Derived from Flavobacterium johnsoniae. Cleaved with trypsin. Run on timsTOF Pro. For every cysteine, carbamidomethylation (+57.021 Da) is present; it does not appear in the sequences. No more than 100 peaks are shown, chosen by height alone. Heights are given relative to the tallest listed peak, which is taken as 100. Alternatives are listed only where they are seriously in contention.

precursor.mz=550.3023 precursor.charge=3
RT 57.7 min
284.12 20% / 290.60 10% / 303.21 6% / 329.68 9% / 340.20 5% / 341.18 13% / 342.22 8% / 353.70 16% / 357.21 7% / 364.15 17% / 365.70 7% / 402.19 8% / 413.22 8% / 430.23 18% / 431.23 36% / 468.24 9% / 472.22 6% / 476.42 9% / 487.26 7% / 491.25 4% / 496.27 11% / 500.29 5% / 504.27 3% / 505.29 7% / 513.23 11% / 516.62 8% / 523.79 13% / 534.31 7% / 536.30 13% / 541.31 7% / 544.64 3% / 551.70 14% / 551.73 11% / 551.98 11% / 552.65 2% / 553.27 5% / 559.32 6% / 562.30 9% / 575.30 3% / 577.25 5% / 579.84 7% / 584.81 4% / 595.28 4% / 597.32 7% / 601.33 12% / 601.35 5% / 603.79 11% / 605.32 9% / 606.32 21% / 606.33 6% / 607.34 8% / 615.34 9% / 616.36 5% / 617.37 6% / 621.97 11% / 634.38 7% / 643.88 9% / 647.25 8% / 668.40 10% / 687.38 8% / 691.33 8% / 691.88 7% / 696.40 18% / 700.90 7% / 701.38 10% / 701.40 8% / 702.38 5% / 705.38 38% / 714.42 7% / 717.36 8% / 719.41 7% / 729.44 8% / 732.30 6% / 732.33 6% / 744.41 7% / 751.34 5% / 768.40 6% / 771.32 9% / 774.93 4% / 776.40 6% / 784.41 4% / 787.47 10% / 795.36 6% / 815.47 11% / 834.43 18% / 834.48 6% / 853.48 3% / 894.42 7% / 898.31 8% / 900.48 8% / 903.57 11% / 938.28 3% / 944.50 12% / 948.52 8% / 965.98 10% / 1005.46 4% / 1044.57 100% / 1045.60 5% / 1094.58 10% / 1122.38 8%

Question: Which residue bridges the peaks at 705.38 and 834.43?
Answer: The residue matching the gap of 129.05 is glutamate (E), residue mass 129.04.

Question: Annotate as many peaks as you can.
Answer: 430.23 = y4, 705.38 = y6, 834.43 = y7, 1044.57 = y9, 700.90 = y12++, 516.62 = y13+++, 364.15 = b3, 605.32 = b5, 815.47 = b7, 944.50 = b8, 687.38 = b12++, 634.38 = y11-H2O++, 691.88 = y12-H2O++, 601.33 = b10-H2O++, 787.47 = a7, 544.64 = p-NH3+++, 284.12 = internal PGE, 701.40 = y12++ iso1

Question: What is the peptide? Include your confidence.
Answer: TFDKLPLEFKPGEK, very high, 99%